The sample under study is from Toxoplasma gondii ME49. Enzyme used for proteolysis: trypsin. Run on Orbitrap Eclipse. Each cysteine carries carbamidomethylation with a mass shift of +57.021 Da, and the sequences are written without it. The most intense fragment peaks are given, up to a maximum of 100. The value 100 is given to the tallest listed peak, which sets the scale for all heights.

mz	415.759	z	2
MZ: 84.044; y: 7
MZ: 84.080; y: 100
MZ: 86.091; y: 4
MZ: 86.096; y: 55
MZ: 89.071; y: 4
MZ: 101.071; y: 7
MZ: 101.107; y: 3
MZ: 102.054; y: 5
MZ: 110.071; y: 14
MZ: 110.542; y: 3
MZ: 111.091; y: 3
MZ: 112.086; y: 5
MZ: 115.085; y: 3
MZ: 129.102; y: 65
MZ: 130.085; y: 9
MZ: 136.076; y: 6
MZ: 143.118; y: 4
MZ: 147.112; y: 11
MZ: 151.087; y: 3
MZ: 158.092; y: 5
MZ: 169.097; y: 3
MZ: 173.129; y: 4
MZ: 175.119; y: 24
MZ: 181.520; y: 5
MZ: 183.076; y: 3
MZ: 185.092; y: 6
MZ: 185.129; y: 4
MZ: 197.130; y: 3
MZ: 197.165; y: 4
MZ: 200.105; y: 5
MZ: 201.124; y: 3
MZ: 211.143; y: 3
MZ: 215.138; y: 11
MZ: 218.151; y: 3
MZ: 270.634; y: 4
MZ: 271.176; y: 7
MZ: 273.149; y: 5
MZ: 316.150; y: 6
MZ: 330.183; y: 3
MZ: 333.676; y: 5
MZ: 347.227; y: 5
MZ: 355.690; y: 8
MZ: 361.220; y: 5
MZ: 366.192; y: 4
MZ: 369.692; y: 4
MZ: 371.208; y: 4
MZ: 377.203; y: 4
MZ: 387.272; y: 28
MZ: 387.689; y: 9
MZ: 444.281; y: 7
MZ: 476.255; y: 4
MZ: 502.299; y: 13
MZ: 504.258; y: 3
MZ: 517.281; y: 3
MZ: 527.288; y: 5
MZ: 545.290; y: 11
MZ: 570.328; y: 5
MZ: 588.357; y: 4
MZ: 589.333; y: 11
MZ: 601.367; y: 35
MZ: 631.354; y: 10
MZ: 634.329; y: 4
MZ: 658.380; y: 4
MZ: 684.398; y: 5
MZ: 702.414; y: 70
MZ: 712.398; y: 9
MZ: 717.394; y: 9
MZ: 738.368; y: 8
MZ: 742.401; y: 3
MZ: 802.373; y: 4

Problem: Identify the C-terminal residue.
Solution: R, arginine.

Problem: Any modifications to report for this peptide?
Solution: Nope.

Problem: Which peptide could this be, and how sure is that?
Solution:
#1 KTVDVLR, 98%

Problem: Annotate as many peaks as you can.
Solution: y1 175.119, y3 387.272, y4 502.299, y5 601.367, y6 702.414, y1-NH3 158.092, y2-NH3 271.176, y6-H2O 684.398, a1 101.107, TVD internal 316.150, K-NH3 immonium 84.080, L/I immonium 86.096, R-NH3 immonium 112.086

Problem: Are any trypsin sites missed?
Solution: Count: 1. Location: after K1.